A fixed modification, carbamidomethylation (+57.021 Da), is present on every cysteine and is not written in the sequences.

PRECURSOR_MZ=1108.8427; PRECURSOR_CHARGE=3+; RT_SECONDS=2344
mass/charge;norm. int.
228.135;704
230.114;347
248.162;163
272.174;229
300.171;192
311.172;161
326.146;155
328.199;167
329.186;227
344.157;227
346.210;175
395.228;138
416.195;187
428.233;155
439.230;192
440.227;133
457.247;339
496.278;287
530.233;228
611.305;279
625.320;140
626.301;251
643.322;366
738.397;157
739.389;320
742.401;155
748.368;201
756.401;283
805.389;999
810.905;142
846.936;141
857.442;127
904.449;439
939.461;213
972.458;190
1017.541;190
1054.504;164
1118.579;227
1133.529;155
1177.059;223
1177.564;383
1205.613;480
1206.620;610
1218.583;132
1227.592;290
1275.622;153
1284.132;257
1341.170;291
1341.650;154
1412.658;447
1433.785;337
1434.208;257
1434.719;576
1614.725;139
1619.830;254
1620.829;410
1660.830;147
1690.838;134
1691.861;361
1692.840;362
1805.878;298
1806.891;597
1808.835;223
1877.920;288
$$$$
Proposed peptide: VQEIPHEGAFGDIMWSDPDEVDDWVANPR - 90%
Theoretical neutral mass: 3323.4830 Da
Precursor error: +7.0 ppm
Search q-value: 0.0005
Precursor neutral mass: 3323.506 Da
Order not fixed by the main ion series: V1-Q2, E3-W15, S16-D17, P18-V21, W24-V25, A26-N27, P28-R29
Annotated peaks: {"272.174": "y2 +PR", "457.247": "y4 +AN", "742.401": "y6 +WV", "857.442": "y7 +D", "972.458": "y8 +D", "1412.658": "y12", "1614.725": "y14 +SD", "228.135": "b2 +VQ", "440.227": "y4-NH3", "1054.504": "y9-NH3", "329.186": "a3"}

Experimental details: The sample: organism: Plasmodium falciparum; strain: NF54; extract: streptavidin pull-down of biotinylated proteins; method: nanoLC-MS/MS Orbitrap Exploris 480 DDA positive mode. The protease used was trypsin. Tandem mass spectra were obtained by HCD.